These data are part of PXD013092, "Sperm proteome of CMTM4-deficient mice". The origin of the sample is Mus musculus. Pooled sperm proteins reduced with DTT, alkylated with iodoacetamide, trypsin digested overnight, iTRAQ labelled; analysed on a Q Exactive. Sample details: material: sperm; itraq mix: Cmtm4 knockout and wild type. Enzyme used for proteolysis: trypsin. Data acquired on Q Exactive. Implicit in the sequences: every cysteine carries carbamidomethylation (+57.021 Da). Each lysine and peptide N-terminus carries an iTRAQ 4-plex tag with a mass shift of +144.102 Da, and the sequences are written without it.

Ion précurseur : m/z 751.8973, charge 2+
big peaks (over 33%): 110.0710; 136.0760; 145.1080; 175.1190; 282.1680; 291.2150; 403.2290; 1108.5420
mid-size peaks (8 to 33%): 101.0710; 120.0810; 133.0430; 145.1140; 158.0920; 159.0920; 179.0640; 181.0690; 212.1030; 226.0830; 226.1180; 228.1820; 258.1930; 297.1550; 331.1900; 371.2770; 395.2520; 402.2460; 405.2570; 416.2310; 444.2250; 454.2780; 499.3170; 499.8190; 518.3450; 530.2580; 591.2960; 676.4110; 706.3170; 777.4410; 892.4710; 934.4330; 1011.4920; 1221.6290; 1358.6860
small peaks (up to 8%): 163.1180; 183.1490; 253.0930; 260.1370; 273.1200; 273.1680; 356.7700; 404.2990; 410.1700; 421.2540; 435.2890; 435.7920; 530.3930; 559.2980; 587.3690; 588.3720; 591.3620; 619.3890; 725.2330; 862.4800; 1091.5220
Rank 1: HIPGAAFFDIDR
Probability correct: 0.90
Modifications: only the fixed ones
Calculated mass: 1501.7799 Da
Share of listed intensity explained: 46%
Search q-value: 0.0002
Order not shown by the fragments: G4-D9, I10-D11
Identified fragments:
  110.0710 H immonium
  120.0810 F immonium
  145.1080 cleaved tag
  158.0920 y1-NH3
  175.1190 y1
  226.1180 int. PGA
  273.1200 y2-NH3
  282.1680 b1
  297.1550 int. PGAA
  395.2520 b2
  403.2290 y3
  410.1700 int. FFD
  444.2250 int. PGAAF
  591.2960 int. PGAAFF
  1011.4920 y9
  1091.5220 y10-NH3
  1108.5420 y10
  1221.6290 y11